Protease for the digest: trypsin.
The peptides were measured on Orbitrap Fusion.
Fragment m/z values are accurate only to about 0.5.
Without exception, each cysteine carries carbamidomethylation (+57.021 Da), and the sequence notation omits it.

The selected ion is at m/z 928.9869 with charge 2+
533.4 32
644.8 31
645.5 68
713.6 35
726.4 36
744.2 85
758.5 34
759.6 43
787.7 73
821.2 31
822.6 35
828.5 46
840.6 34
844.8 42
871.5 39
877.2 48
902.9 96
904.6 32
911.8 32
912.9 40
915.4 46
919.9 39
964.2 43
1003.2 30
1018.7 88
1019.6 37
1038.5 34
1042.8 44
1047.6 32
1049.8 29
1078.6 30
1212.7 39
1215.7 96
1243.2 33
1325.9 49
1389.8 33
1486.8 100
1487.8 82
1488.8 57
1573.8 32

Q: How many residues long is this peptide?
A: Number of residues: 16.

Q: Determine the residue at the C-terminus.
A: Residue: arginine (R).

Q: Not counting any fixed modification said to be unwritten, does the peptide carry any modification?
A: No.

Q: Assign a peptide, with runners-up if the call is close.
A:
#1 ALVSPEEIMEIIDEIR 0.99

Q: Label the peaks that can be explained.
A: 645.5 = y5, 726.4 = b7, 744.2 = y12^2, 758.5 = y6, 787.7 = y13^2, 919.9 = precursor-18^2, 1018.7 = y8, 1019.6 = y8 13C, 1212.7 = b11, 1325.9 = b12, 1389.8 = y11, 1486.8 = y12, 1487.8 = y12 13C, 1573.8 = y13

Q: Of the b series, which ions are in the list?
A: b7, b11 and b12.

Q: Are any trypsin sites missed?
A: The peptide contains none.

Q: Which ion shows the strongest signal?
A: At m/z 1486.8: y12, corresponding to the last 12 residues (PEEIMEIIDEIR), charge 1+.

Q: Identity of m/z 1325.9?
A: Peak at m/z 1325.9, assigned b12: the first 12 residues (ALVSPEEIMEII), charge 1+.